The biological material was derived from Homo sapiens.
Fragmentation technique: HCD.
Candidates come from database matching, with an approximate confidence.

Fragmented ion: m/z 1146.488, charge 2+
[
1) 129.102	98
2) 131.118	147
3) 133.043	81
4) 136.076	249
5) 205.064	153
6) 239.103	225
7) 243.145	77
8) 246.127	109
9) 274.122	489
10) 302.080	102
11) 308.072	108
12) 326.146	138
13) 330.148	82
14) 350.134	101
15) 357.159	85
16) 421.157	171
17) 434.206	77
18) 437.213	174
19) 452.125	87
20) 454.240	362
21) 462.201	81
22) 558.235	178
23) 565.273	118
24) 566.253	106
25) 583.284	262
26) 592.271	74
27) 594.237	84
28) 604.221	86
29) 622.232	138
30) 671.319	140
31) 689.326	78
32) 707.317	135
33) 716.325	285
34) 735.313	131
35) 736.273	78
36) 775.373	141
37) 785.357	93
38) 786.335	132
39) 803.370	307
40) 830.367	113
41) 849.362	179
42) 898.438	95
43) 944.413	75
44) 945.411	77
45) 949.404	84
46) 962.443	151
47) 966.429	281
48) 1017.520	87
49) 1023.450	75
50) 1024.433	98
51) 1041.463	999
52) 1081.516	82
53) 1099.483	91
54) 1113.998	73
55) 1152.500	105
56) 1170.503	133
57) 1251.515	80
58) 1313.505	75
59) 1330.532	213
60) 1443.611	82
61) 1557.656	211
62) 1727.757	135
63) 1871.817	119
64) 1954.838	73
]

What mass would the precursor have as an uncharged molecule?
It comes to 2290.961 Da, via (m/z − 1.00728) × 2.

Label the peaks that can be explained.
133.043  C(cam) immonium
136.076  Y immonium
205.064  int(M[Oxidation]G)
239.103  y2
243.145  int(NK)
246.127  a2
274.122  b2
308.072  int(C[Carbamidomethyl]M[Oxidation])
326.146  int(PNN)
350.134  int(EGY)
357.159  b3-CH4SO
421.157  b3
452.125  int(C[Carbamidomethyl]M[Oxidation]GS)
454.240  int(PNNK)
558.235  b6-CH4SO
583.284  int(PNNKE)
594.237  a6
604.221  b6-H2O
622.232  b6
671.319  b7-CH4SO
707.317  a7
716.325  y6
735.313  b7
785.357  b8-CH4SO
830.367  y7
849.362  b8
898.438  b9-CH4SO
944.413  y8
945.411  b9-NH3
962.443  b9
1023.450  y9-H2O
1024.433  y9-NH3
1041.463  y9
1152.500  y10-H2O
1170.503  y10
1251.515  b11
1313.505  y11-NH3
1330.532  y11
1443.611  y12
1557.656  y13
1727.757  y15
1871.817  y17

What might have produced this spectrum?
1) LC[Carbamidomethyl]M[Oxidation]GSGLNLC[Carbamidomethyl]EPNNKEGYYG (0.99)